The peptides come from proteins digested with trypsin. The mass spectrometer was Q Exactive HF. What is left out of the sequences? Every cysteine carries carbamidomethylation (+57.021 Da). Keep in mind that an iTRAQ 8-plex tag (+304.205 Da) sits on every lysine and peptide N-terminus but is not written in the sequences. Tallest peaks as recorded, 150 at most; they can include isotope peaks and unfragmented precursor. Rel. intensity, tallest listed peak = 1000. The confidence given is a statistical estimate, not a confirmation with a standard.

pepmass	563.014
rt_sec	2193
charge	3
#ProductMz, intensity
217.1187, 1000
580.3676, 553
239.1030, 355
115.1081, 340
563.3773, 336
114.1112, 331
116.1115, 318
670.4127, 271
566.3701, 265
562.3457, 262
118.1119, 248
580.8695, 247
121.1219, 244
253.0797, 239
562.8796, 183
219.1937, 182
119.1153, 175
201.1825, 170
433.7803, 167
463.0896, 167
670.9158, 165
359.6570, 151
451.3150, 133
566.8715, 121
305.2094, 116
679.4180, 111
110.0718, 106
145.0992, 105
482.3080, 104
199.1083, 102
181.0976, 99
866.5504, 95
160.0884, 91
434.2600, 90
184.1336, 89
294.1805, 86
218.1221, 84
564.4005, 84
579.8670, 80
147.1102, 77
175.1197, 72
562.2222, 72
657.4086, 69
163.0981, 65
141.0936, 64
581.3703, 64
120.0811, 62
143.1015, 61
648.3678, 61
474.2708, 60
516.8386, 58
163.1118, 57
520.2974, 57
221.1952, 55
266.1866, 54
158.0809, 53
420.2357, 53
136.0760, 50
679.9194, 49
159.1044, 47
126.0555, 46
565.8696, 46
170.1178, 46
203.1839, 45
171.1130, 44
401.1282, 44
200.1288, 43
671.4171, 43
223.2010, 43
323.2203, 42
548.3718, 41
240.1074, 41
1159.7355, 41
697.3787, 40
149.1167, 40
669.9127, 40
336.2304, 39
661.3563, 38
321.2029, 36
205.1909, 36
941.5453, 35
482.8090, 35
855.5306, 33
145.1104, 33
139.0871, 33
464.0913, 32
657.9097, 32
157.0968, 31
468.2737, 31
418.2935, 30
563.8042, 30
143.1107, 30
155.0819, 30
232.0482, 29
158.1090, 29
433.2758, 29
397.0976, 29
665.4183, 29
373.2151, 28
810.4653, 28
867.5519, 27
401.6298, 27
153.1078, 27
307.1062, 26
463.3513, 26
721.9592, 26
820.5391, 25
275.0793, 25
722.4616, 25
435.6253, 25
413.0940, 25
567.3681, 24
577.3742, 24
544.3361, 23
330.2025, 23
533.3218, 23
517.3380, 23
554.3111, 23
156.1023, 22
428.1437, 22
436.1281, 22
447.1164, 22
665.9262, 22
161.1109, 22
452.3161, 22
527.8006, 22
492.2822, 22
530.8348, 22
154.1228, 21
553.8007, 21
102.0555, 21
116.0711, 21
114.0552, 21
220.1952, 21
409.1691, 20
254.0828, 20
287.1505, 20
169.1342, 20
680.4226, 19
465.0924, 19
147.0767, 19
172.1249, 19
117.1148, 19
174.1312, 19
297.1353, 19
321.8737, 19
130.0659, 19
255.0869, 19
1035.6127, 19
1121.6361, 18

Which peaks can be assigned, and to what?
217.1187 [y2], 330.2025 [y3], 434.2600 [b1], 866.5504 [b2], 433.7803 [b2(2+)], 482.3080 [b3(2+)], 530.8348 [b4(2+)], 1159.7355 [b5], 580.3676 [b5(2+)], 679.4180 [b7(2+)], 102.0555 [y1-H2O], 199.1083 [y2-H2O], 670.4127 [b7-H2O(2+)], 294.1805 [int PPV], 492.2822 [int PPVPT], 114.1112 [reporter ion], 115.1081 [reporter ion], 116.1115 [reporter ion], 117.1148 [reporter ion], 118.1119 [reporter ion], 119.1153 [reporter ion], 121.1219 [reporter ion], 218.1221 [y2 iso1], 482.8090 [b3(2+) iso1], 580.8695 [b5(2+) iso1], 581.3703 [b5(2+) iso2], 670.9158 [b7-H2O(2+) iso1], 671.4171 [b7-H2O(2+) iso2], 679.9194 [b7(2+) iso1], 680.4226 [b7(2+) iso2], 867.5519 [b2 iso1]

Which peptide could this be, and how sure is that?
EKPPVPTIPT
Confidence: almost certain